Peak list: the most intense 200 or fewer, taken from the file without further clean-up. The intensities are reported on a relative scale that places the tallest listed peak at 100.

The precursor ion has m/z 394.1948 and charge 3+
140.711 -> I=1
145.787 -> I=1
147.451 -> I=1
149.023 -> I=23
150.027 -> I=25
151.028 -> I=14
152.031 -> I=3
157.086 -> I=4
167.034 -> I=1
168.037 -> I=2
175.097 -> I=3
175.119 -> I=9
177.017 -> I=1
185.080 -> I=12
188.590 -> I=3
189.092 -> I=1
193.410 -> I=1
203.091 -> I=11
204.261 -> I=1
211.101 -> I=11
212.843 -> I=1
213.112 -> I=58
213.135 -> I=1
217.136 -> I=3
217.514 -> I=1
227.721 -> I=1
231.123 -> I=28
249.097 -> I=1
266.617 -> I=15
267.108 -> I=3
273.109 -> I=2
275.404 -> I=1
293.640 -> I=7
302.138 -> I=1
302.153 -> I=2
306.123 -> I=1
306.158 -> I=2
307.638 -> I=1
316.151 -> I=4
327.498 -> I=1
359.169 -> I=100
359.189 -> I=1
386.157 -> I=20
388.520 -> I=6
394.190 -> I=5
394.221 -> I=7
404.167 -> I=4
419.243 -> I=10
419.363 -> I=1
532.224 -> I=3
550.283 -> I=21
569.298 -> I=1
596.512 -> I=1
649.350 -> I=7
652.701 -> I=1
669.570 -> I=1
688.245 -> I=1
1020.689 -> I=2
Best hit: HEHQVMLMR
Match confidence: 0.99
Mods: none
Chemical formula: C49H81N17O13S2
Theoretical neutral mass: 1179.5641 Da
Share of listed intensity explained: 24%
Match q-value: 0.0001
Species: Mus musculus
Neutral mass: 1179.563 Da
Order not fixed by the main ion series: H1-E2
Matched peaks: 175.12 (y1) | 306.16 (y2) | 419.24 (y3) | 550.28 (y4) | 649.35 (y5) | 267.11 (b2) | 404.17 (b3) | 532.22 (b4) | 266.62 (b4^2) | 316.15 (b5^2) | 249.10 (b2-H2O) | 386.16 (b3-H2O) | 307.64 (b5-NH3^2) | 388.52 (parent-NH3^3)

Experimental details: Taxon: Mus musculus. Desthiobiotinylated in vitro transcribed RNA probes on streptavidin beads incubated with differentiated CAD or N2a cell lysate; eluates TCA-precipitated, microwave-assisted trypsin digestion; nanoAcquity UPLC with Q Exactive, HCD; MaxQuant label-free. The peptides result from digestion with trypsin. Recorded on Q Exactive HF. Charge deconvolution was applied to those fragments whose charge was readable.